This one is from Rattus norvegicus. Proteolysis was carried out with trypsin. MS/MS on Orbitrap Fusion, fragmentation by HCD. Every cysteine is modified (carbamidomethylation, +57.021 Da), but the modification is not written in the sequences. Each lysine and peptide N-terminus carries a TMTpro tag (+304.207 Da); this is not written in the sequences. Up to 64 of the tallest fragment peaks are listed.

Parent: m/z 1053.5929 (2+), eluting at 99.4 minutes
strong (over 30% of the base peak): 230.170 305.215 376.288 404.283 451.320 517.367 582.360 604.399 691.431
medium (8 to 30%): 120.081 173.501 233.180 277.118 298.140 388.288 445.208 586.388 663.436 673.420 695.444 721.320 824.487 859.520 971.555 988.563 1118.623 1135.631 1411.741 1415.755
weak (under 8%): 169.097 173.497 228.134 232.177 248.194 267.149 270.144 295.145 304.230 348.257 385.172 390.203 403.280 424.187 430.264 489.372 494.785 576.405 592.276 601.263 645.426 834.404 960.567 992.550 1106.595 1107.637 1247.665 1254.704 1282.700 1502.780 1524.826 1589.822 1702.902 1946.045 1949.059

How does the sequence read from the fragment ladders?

The precursor, m/z 1053.5929 with charge state 2+, has neutral mass 2105.171 Da.

y series from the C-terminal end, starting value H2O + H+ (19.018):
y1 451.320: +432.302 = K(+304.21)
y2 582.360: +131.040 = M
y3 695.444: +113.084 = L/I
y4 824.487: +129.043 = E
y5 971.555: +147.068 = F
y6 1118.623: +147.068 = F
y7 1247.665: +129.042 = E
y9 1415.755: +168.090 = a gap (could be A + P, in either order)
y10 1502.780: +87.025 = S
y11 1589.822: +87.042 = S
y12 1702.902: +113.080 = L/I
From: last y ion; to: whole peptide (MH+); difference: 403.28 = V with the terminal +304.21

Reading the b ions from the N-terminus, with a proton (1.007) as the start:
b1 404.283: +403.276 = V with the terminal +304.21
b2 517.367: +113.084 = L/I
b3 604.399: +87.032 = S
b4 691.431: +87.032 = S
b6 859.520: +168.089 = a gap (could be A + P, in either order)
b7 988.563: +129.043 = E
b8 1135.631: +147.068 = F
b9 1282.700: +147.069 = F
b10 1411.741: +129.041 = E
b11 1524.826: +113.085 = L/I
Final b -> MH+ less water: 563.34 = a gap (could be K(+304.21) + M, in either order)

Sequence with mass gaps: VLSS(168.089 Da)EFFELMK. Leu and Ile weigh the same, so both are written L.

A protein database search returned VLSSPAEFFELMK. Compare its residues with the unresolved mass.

The gap of 168.089 is PA, calculated 168.090.
Peptide mass: 2105.173 Da (calculated).

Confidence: 99%
Labelled peaks: 451.320 -> y1, 582.360 -> y2, 695.444 -> y3, 824.487 -> y4, 971.555 -> y5, 1118.623 -> y6, 1247.665 -> y7, 1415.755 -> y9, 1502.780 -> y10, 1589.822 -> y11, 1702.902 -> y12, 404.283 -> b1, 517.367 -> b2, 604.399 -> b3, 691.431 -> b4, 859.520 -> b6, 988.563 -> b7, 1135.631 -> b8, 1282.700 -> b9, 1411.741 -> b10, 1524.826 -> b11, 586.388 -> b3-H2O, 673.420 -> b4-H2O, 376.288 -> a1, 489.372 -> a2, 576.405 -> a3, 663.436 -> a4, 960.567 -> a7, 1107.637 -> a8, 1254.704 -> a9, 169.097 -> PA internal, 267.149 -> FF-CO internal, 277.118 -> EF internal, 295.145 -> FF internal, 298.140 -> PAE internal, 385.172 -> SPAE internal, 390.203 -> FEL internal, 424.187 -> EFF internal, 445.208 -> PAEF internal, 592.276 -> PAEFF internal, 721.320 -> PAEFFE internal, 120.081 -> Imm-F, 305.215 -> intact tag